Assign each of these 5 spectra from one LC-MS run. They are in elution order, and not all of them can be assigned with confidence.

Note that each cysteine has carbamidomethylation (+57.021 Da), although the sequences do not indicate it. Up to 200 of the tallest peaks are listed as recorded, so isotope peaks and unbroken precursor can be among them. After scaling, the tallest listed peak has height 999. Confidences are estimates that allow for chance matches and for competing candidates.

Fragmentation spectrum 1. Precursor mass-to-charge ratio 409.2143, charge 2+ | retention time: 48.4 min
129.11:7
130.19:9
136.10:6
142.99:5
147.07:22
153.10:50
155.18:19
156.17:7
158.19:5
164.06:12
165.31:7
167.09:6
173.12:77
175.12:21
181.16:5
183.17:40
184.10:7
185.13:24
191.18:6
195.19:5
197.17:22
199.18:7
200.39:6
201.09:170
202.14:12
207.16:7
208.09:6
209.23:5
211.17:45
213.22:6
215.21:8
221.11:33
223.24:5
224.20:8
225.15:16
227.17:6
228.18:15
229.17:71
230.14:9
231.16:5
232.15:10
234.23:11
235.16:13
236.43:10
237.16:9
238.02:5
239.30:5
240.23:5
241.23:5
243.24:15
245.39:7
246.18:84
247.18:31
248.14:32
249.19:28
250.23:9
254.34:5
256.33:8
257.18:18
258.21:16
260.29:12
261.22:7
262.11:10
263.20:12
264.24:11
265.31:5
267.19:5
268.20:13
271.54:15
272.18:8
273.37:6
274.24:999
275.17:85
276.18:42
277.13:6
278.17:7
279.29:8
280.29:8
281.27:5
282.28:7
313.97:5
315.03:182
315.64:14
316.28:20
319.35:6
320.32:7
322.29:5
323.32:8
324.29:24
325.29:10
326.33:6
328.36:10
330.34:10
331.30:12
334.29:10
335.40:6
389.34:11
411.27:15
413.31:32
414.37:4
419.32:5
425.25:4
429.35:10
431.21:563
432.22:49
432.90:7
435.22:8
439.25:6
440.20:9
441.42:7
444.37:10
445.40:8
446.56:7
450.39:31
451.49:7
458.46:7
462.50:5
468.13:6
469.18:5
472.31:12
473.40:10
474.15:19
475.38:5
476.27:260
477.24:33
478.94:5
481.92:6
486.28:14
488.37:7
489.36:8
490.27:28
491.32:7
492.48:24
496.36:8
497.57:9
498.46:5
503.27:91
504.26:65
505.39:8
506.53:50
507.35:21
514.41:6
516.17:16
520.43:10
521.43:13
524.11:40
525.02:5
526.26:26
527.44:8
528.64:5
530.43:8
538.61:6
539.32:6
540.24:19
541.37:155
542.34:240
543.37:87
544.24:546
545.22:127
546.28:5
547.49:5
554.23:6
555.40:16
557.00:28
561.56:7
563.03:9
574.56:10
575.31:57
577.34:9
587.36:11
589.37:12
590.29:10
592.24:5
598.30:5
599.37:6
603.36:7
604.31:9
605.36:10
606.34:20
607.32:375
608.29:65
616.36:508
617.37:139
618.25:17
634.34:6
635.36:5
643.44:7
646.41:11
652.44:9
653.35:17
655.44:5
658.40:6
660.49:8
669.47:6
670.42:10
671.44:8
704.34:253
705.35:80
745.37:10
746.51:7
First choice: IPMSDVR
Conf.: probable
Also possible: n/a
Error: -2.8 ppm
Explained intensity: 39%
Fragment annotation:
ion	m/z
y2	274.24
b5	544.24
y5	607.32
y4	476.27
y6	704.34
b5 isotope	545.22
y6 isotope	705.35
y5 isotope	608.29
b2	211.17
a2	183.17
y4 isotope	477.24
b5-H2O	526.26
b3-H2O	324.29
y1	175.12
b5-H2O isotope	527.44

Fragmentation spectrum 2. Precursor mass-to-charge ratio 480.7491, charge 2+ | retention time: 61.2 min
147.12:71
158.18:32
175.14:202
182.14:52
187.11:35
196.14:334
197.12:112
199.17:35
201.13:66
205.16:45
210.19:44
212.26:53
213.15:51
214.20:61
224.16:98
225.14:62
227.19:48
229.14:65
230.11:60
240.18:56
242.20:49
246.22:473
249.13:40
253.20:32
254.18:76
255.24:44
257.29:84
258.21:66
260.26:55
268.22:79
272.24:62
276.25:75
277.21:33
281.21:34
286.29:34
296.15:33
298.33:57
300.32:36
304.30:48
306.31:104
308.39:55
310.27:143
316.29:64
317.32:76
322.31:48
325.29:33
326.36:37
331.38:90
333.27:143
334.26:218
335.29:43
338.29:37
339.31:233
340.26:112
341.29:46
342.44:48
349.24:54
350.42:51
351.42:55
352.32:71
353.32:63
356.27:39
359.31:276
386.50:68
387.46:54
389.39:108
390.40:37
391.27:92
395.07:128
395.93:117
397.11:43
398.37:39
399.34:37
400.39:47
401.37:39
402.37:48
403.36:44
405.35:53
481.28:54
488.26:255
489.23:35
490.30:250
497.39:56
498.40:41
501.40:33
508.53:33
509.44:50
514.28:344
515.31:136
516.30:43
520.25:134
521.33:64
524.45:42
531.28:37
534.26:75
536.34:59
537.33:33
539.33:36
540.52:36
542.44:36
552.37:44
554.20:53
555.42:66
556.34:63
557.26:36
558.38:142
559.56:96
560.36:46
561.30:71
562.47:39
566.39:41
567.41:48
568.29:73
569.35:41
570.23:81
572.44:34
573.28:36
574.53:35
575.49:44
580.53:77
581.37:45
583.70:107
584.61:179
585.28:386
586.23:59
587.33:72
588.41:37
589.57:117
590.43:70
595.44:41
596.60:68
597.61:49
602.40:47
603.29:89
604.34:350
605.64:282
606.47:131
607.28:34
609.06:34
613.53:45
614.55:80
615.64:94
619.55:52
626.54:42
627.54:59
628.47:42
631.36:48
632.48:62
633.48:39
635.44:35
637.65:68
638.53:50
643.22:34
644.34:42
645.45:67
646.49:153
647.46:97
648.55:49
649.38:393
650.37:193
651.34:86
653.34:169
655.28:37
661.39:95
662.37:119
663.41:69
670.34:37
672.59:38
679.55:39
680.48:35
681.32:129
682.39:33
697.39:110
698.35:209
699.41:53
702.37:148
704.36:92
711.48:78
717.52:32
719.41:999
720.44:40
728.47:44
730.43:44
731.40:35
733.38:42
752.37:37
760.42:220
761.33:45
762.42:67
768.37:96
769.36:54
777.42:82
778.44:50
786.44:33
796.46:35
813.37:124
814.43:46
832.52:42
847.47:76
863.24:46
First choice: unknown

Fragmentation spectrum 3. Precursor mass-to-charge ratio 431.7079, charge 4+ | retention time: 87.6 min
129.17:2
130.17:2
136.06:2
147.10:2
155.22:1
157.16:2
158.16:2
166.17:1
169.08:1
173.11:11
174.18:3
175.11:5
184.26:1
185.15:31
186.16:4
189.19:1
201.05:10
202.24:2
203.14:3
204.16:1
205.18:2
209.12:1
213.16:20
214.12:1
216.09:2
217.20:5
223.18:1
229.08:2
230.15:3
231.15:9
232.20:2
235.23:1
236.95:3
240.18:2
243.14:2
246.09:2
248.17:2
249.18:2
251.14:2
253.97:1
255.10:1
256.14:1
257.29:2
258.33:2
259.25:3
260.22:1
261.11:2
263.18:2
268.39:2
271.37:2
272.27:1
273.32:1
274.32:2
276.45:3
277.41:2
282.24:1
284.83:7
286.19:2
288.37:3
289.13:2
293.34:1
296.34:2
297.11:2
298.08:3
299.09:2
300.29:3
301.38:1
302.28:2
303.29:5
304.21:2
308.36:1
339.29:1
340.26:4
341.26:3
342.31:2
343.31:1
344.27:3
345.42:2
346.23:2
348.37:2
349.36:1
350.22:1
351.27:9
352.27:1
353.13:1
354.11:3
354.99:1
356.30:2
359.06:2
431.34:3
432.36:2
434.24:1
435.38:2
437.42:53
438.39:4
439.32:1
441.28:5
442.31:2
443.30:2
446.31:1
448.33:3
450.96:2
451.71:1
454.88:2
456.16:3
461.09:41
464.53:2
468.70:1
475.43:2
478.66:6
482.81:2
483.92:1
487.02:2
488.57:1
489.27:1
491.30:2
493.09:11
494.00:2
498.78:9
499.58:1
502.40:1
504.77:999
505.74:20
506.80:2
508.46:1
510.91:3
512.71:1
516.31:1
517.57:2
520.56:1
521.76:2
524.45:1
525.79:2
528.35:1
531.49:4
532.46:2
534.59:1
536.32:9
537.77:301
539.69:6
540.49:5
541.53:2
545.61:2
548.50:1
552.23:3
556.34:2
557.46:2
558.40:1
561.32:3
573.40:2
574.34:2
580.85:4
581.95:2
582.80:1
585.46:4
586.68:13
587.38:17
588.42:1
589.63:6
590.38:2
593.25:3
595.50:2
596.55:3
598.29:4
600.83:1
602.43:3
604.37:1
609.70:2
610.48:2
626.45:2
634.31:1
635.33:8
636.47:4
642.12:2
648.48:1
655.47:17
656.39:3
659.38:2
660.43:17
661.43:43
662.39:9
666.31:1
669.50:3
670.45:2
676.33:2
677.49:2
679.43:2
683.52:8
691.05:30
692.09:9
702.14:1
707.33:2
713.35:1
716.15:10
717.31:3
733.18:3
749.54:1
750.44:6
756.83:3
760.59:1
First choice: LVMAHVYGHCDFFK
Conf.: probable
Also possible: n/a
Error: +0.8 ppm
Explained intensity: 55%
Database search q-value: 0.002
Fragment annotation:
ion	m/z
b9 2+ or y12 3+	504.77
y10 3+	437.42
y11 3+	461.09
a2	185.15
y11 2+	691.05

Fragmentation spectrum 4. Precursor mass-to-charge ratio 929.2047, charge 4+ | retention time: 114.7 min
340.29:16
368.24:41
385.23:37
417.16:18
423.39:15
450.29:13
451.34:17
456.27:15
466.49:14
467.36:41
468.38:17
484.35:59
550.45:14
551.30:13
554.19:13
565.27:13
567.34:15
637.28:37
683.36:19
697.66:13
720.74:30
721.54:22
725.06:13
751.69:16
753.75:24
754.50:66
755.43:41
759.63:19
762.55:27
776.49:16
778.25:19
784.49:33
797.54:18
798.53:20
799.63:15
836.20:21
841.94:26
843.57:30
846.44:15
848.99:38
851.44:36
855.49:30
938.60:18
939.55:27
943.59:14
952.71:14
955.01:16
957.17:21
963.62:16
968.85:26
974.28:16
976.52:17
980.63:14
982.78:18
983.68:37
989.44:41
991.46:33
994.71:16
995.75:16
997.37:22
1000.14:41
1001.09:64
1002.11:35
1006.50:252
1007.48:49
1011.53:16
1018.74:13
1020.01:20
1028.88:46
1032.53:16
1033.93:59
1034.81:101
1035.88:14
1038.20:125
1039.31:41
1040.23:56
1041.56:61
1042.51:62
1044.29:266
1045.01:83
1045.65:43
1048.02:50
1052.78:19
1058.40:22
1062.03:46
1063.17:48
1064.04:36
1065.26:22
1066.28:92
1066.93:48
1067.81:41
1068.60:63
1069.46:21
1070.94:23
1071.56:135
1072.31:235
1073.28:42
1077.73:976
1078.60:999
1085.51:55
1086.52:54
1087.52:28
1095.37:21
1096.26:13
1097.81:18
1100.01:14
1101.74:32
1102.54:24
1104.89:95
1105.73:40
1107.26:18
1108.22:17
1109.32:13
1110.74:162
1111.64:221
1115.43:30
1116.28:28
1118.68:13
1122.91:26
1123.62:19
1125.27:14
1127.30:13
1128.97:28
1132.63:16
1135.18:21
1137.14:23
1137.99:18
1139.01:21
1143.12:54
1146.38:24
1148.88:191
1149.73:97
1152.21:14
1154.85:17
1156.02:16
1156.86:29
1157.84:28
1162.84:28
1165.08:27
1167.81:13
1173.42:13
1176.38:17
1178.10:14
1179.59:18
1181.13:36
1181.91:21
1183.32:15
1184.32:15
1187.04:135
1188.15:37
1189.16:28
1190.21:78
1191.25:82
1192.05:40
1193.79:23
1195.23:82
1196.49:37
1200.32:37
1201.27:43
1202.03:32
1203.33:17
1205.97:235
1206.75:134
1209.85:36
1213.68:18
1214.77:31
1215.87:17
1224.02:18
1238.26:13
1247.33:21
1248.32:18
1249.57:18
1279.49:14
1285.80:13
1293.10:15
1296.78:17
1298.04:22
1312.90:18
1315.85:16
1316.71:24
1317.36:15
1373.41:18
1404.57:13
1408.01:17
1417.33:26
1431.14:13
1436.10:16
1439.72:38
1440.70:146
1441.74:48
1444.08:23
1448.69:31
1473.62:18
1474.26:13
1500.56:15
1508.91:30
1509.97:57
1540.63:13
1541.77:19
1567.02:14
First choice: no confident match

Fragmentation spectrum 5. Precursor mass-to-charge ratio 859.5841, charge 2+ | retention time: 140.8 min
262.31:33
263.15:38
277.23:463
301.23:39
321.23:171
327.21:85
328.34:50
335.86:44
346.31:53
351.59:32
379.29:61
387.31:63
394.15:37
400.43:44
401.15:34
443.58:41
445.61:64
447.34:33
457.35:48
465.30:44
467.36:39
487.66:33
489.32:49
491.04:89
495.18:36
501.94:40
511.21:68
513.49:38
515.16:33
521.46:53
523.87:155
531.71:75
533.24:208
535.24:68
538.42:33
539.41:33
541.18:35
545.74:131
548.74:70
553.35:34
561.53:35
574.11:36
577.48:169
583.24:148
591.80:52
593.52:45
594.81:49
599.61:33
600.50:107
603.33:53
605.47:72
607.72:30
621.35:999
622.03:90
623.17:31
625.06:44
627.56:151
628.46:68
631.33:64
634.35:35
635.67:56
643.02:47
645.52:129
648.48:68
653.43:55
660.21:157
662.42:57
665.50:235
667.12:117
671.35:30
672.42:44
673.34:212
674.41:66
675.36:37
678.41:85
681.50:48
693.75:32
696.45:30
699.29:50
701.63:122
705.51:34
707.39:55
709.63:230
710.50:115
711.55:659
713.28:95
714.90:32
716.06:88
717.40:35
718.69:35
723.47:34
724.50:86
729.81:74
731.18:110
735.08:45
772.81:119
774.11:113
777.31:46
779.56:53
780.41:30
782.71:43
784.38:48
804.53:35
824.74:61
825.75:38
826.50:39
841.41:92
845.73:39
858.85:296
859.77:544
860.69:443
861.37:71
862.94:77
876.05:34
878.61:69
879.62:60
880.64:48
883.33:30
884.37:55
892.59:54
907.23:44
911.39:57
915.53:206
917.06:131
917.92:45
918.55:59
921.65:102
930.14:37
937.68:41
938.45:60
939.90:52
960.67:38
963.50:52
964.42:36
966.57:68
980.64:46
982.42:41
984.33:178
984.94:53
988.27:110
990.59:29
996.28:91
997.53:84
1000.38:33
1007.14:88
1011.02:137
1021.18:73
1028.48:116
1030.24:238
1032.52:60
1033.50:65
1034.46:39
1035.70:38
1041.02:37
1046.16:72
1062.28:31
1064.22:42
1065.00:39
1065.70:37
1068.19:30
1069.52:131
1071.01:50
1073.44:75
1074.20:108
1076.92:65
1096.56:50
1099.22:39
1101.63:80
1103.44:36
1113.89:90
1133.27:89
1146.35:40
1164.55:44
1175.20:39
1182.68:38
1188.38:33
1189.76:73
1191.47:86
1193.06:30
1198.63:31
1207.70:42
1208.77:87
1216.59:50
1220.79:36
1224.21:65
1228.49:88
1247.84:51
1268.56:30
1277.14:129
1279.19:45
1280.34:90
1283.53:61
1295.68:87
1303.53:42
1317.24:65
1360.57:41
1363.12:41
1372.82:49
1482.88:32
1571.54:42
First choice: no reliable match

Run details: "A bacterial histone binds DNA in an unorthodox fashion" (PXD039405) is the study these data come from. Experimental condition: organism: Bdellovibrio bacteriovorus; material: cells; extract: sucrose gradient top fraction (soluble cytosolic proteins); method: LTQ Orbitrap Velos, CID, 120 min stepped gradient. For digestion, trypsin was used. MS/MS fragmentation: CID. MS2 resolution: low (0.5 m/z tolerance).